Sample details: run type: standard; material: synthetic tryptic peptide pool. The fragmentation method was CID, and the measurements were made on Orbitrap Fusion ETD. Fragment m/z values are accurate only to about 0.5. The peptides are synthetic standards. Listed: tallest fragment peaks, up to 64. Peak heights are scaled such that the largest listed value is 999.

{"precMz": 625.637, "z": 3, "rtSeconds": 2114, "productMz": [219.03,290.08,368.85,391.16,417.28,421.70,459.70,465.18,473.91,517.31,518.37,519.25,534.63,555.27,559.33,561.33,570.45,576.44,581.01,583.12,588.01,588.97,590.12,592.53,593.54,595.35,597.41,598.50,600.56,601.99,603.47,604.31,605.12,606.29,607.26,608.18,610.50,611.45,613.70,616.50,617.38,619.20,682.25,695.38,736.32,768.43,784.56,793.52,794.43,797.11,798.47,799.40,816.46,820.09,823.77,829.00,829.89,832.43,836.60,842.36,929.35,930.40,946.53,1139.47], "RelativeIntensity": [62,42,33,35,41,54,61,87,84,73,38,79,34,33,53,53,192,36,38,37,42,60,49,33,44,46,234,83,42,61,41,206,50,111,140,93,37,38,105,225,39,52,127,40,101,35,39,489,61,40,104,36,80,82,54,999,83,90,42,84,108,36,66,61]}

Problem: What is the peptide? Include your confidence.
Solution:
* AM(ox)APVHLPLSC(cam)YQM(ox)PK 99%

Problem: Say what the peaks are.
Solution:
- 391.16: y3
- 519.25: y4
- 682.25: y5
- 842.36: y6
- 421.70: y6^2
- 929.35: y7
- 1139.47: y9
- 570.45: y9^2
- 695.38: y11^2
- 793.52: y13^2
- 829.00: y14^2
- 219.03: b2
- 290.08: b3
- 736.32: b7
- 417.28: b8^2
- 946.53: b9
- 473.91: b9^2
- 517.31: b10^2
- 597.41: b11^2
- 816.46: b14^2
- 820.09: y14-H2O^2
- 606.29: b6-NH3
- 930.40: y7 13C

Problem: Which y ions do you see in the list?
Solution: y3, y4, y5, y6, y7, y9, y11, y13 and y14.

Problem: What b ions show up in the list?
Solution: b2, b3, b7, b8, b9, b10, b11 and b14.

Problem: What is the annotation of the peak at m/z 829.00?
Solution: m/z 829.00 represents y14^2, namely the last 14 residues (APVHLPLSCYQMPK), charge 2+.